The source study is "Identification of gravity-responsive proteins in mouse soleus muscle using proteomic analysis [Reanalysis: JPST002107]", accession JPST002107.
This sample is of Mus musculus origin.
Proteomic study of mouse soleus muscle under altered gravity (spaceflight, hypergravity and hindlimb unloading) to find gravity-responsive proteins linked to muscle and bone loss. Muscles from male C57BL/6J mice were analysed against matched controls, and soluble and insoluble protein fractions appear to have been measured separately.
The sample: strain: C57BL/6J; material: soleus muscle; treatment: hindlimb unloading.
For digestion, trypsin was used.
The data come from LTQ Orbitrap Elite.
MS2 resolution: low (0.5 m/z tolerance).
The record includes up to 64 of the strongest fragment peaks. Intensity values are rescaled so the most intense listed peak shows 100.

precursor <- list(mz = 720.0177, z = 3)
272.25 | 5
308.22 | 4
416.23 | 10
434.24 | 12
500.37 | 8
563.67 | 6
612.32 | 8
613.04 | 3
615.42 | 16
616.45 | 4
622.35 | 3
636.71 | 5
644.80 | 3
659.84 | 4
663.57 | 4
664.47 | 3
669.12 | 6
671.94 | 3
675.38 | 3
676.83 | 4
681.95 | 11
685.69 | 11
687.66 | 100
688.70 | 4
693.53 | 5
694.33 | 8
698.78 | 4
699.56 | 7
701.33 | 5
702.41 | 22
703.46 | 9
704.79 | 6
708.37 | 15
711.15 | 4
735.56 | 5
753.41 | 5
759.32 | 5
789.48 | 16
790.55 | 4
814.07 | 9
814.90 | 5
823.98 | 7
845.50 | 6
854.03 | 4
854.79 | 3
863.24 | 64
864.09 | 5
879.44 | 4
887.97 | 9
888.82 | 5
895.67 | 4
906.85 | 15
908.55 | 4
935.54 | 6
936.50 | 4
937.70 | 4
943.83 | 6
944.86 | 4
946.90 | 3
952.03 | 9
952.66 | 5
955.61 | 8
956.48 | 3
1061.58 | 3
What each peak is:
y2+ +PR 272.25
y6+ 702.41
y7++ +E 416.23
y6+ 13C 703.46
Plausible peptides:
  ASQAVVVSEAGRGDEEDSVPR (0.90)
Modifications: none
Chemical formula: C87H144N28O36
Precursor error: +0.7 ppm
Explained intensity: 8%
Source protein: DNA helicase MCM9 (Mcm9, Q2KHI9)